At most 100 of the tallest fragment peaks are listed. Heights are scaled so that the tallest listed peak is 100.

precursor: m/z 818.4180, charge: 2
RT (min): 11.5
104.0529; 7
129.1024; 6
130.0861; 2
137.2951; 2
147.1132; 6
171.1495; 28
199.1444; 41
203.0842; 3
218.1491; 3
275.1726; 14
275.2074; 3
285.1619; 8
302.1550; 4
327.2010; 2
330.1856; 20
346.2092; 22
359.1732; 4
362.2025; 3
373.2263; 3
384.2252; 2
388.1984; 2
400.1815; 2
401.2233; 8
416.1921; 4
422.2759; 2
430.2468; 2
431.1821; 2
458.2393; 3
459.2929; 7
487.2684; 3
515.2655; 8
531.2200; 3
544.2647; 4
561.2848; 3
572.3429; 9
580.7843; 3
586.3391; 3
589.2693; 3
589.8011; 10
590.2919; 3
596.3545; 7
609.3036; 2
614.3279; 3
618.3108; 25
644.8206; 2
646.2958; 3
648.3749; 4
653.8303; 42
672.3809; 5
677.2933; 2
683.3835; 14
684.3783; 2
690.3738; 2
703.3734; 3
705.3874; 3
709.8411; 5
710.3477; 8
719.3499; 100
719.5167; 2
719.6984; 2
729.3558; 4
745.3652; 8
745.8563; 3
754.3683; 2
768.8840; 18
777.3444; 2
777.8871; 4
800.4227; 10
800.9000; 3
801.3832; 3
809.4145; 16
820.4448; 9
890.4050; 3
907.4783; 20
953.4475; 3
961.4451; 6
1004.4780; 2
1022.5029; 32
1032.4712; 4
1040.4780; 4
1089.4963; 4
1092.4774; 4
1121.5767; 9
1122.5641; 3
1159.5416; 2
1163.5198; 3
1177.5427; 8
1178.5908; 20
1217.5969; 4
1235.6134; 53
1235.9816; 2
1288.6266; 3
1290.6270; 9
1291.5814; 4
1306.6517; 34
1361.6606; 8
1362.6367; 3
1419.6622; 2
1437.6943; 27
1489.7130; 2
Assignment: VVMAGGVDSHSHIAGAK
Probability: 0.99
Close rivals: none close
Precursor mass error: +1.0 ppm
Intensity explained: 82%
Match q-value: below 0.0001
Protein: Tungsten containing formylmethanofuran dehydrogenase, subunit A (fwdA, Q6LXU8)
Fragment matches:
- imm(M), 104.0529
- y1-18, 129.1024
- y1-17, 130.0861
- y1, 147.1132
- a2, 171.1495
- b2, 199.1444
- internal MA, 203.0842
- y2, 218.1491
- y3, 275.1726
- internal VMA, 302.1550
- b3, 330.1856
- y4, 346.2092
- internal VMAG, 359.1732
- a4, 373.2263
- b4, 401.2233
- a5, 430.2468
- b5, 458.2393
- y5, 459.2929
- a6, 487.2684
- b6, 515.2655
- y11^2+, 561.2848
- a7, 586.3391
- b12^2+, 589.2693
- y12^2+, 589.8011
- y6, 596.3545
- y13-18^2+, 609.3036
- b7, 614.3279
- y13^2+, 618.3108
- y14-18^2+, 644.8206
- y14^2+, 653.8303
- y7, 683.3835
- b15^2+, 709.8411
- y15-18^2+, 710.3477
- y15^2+, 719.3499
- b8, 729.3558
- b16^2+, 745.3652
- y16^2+, 768.8840
- precursor-18^2+, 809.4145
- y8, 820.4448
- y9, 907.4783
- b10, 953.4475
- y10, 1022.5029
- b11, 1040.4780
- y11, 1121.5767
- b12-18, 1159.5416
- b12, 1177.5427
- y12, 1178.5908
- y13-18, 1217.5969
- y13, 1235.6134
- y14-18, 1288.6266
- b13, 1290.6270
- y14, 1306.6517
- b14, 1361.6606
- y15, 1437.6943
- b16, 1489.7130

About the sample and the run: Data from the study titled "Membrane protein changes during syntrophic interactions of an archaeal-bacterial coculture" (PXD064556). The study's record names Nitratidesulfovibrio vulgaris str. Hildenborough and Methanococcus maripaludis S2. Conditions of this sample: treatment: monoculture; material: whole cells; medium: CCMA medium, anaerobic, 37 °C; time: stationary phase. Digestion protease: trypsin. MS2 spectra: HCD, acquired on Orbitrap Exploris 480.